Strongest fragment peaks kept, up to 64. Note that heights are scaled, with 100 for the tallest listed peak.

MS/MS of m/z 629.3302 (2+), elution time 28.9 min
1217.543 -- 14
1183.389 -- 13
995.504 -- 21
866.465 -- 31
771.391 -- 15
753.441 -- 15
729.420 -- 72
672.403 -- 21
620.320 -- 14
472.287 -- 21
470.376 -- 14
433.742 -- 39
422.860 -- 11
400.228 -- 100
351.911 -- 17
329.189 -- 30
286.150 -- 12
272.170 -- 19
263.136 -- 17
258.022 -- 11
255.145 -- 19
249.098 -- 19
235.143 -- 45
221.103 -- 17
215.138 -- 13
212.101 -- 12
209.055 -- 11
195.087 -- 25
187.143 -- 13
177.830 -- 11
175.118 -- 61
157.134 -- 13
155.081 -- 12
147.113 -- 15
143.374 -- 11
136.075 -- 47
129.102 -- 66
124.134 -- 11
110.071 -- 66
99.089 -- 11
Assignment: YVEHGTVSIPR
P(correct): 0.99
Mods: none | Calculated monoisotopic mass: 1256.6513 Da | Explained intensity: 46% | Cleavages seen: 7 of 10 | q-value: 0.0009
What each peak is: 110.071: H immonium, 136.075: Y immonium, 175.118: y1, 195.087: int(HG), 235.143: a2, 255.145: y2-17, 263.136: b2, 272.170: y2, 433.742: y8(2+), 472.287: y4, 620.320: precursor-18(2+), 672.403: y6, 729.420: y7

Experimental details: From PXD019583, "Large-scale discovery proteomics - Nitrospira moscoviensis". Taxonomy: Nitrospira moscoviensis. Conditions of this sample: run type: fraction series; strain: M-1; genome: NZ_CP011801.1; material: cells; medium: NOB mineral salts medium with nitrite; setting: membrane bioreactor, steady state; extract: soluble protein fraction, high pH reversed-phase fractionated; fraction: high pH fraction 3. The proteins underwent trypsin digestion. Mass spectrometer: Q Exactive.